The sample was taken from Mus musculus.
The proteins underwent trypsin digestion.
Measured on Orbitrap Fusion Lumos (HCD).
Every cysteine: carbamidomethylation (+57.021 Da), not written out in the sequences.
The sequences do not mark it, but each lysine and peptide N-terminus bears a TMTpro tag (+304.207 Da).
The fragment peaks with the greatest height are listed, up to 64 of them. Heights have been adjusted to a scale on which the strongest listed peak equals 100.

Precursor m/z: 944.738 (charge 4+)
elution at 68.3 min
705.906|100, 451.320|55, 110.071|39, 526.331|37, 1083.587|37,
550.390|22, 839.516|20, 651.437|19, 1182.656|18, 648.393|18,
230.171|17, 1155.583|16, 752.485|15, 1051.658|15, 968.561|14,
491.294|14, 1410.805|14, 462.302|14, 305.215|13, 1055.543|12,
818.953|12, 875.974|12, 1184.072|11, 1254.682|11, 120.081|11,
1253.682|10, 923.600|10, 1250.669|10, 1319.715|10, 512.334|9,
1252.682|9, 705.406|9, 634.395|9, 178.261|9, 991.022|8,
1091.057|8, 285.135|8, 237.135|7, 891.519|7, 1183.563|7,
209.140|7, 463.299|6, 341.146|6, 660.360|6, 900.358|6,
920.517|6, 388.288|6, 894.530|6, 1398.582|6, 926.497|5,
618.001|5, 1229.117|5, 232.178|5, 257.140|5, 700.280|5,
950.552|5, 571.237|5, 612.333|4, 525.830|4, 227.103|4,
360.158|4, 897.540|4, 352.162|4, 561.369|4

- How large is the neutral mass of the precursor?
  Taking the proton mass 1.00728 off the m/z and then multiplying by 4 gives 3774.923 Da.

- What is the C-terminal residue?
  Lysine (K)

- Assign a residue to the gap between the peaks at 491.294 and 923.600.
  Taking the difference yields 432.306, in agreement with lysine (K) with a TMTpro tag, residue mass 432.302.

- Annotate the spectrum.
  [(451.320, "y1+"), (550.390, "y2+"), (651.437, "y3+"), (752.485, "y4+"), (839.516, "y5+"), (968.561, "y6+"), (1083.587, "y7+"), (1182.656, "y8+"), (1319.715, "y9+"), (660.360, "y9++"), (1183.563, "y18++"), (491.294, "b1+"), (923.600, "b2+"), (462.302, "b2++"), (1051.658, "b3+"), (526.331, "b3++"), (648.393, "b5++"), (1410.805, "b6+"), (705.906, "b6++"), (818.953, "b8++"), (875.974, "b9++"), (926.497, "b10++"), (991.022, "b11++"), (1055.543, "b12++"), (1091.057, "b13++"), (1155.583, "b14++"), (1229.117, "b15++"), (950.552, "y6-H2O+"), (463.299, "a1+"), (209.140, "int. HV-CO"), (227.103, "int. PE"), (237.135, "int. HV"), (257.140, "int. FH-CO"), (285.135, "int. FH"), (341.146, "int. PEN"), (352.162, "int. HVD"), (360.158, "int. PFD"), (561.369, "int. KQ"), (571.237, "int. PENTE"), (700.280, "int. PENTEE"), (110.071, "imm H"), (120.081, "imm F"), (305.215, "intact tag"), (1184.072, "y18++ 13C")]

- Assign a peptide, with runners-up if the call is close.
  #1 WKQPFDPENTEEAEFHVDESTTVK | firm